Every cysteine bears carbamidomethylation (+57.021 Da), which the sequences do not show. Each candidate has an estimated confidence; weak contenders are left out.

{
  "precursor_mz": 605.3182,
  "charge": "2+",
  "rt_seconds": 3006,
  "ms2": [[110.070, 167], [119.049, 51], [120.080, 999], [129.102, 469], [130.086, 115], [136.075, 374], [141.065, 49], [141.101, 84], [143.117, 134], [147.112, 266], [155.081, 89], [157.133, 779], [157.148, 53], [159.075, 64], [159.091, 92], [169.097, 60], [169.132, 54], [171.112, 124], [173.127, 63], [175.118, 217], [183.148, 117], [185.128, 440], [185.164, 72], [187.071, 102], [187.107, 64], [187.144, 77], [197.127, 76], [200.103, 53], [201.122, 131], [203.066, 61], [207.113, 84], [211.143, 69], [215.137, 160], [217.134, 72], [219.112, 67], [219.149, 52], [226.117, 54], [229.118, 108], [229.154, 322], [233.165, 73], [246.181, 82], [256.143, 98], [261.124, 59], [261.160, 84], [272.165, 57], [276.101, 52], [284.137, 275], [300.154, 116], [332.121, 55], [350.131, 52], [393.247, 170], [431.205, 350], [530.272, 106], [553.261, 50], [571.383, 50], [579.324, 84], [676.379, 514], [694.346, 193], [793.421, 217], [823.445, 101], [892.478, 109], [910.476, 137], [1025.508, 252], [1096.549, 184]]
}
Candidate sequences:
1. LADSFPWFVK 99%
Mods: none
Elemental formula: C61H84N12O14
Explained intensity: 63%
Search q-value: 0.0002
Observed mass: 1208.622 Da
Peak assignments: 120.080 -> Imm-F, 129.102 -> y1-H2O, 130.086 -> y1-NH3, 147.112 -> y1, 157.133 -> a2, 159.075 -> int. AD-CO, 159.091 -> Imm-W, 185.128 -> b2, 187.071 -> int. AD, 203.066 -> int. DS, 229.154 -> y2-NH3, 246.181 -> y2, 256.143 -> int. PW-CO, 284.137 -> int. PW, 300.154 -> b3, 332.121 -> int. DSF-H2O, 350.131 -> int. DSF, 393.247 -> y3, 431.205 -> int. FPW, 530.272 -> int. PWFV, 579.324 -> y4, 676.379 -> y5, 823.445 -> y6, 910.476 -> y7, 1025.508 -> y8, 1096.549 -> y9

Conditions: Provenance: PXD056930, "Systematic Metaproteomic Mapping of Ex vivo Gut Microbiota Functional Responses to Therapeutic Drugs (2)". Experimental condition: organism: human gut metagenome; material: feces (ex vivo cultured gut microbiota). The sample was digested using trypsin. MS/MS on Orbitrap Exploris 480, fragmentation by HCD.